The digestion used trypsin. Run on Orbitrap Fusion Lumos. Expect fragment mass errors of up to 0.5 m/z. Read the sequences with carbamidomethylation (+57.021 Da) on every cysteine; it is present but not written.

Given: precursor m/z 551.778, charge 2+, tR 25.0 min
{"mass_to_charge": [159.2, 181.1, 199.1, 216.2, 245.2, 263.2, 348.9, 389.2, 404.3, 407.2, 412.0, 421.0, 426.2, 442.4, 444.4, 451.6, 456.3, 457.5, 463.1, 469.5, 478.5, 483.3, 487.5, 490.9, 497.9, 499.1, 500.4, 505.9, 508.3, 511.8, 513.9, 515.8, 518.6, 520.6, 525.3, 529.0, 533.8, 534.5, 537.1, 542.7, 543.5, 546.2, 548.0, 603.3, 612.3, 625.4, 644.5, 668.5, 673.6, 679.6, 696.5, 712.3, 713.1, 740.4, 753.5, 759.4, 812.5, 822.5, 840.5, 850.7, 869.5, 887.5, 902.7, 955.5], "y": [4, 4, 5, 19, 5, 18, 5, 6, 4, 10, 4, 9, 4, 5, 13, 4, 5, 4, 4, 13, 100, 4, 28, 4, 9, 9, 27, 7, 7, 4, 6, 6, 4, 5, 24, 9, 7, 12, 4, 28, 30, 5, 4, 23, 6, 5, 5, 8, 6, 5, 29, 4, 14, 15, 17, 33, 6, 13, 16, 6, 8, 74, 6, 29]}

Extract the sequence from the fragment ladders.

Given a precursor m/z of 551.778 and a charge of 2+, the neutral mass equals 1101.541 Da.

For the y series, read from the C-terminus and start from water plus a proton (19.018):
y2 263.2: +244.2 = a gap that fits D + E, or F + P, or L/I + M, or M(+15.99) + P (order open)
y4 407.2: +144.0 = a gap that fits G + S (order open)
y6 603.3: +196.1 = a gap that fits P + V (order open)
y7 759.4: +156.1 = R
y8 887.5: +128.1 = K/Q
From the final y ion to the full peptide (MH+): 215.0 = a gap that fits K/Q + S, or N + T (order open)

b series, N-terminal residue first, counted from a proton (1.007):
b2 216.2: +215.2 = a gap that fits K/Q + S, or N + T (order open)
b4 500.4: +284.2 = a gap that fits F + H, or H + M(+15.99), or K/Q + R (order open)
b6 696.5: +196.1 = a gap that fits P + V (order open)
b7 753.5: +57.0 = G
b8 840.5: +87.0 = S
b9 955.5: +115.0 = D
Remaining mass between the last b ion and MH+ - H2O: 129.0 = E

The steps fix [215.2](K/Q)R[196.1]GSDE, where a mass stands for residues that they leave open.

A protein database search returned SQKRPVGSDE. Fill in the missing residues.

Gap 215.2 -> SQ (215.091)
Gap 196.1 -> PV (196.121)
The peptide's calculated mass is 1101.541 Da.

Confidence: 99%
Matched peaks: 263.2 is y2; 407.2 is y4; 603.3 is y6; 759.4 is y7; 887.5 is y8; 444.4 is y8^2+; 508.3 is y9^2+; 216.2 is b2; 500.4 is b4; 696.5 is b6; 753.5 is b7; 840.5 is b8; 421.0 is b8^2+; 955.5 is b9; 478.5 is b9^2+; 245.2 is y2-18; 389.2 is y4-18; 869.5 is y8-18; 199.1 is b2-17; 483.3 is b4-17; 822.5 is b8-18; 668.5 is a6; 812.5 is a8; 542.7 is parent-18^2+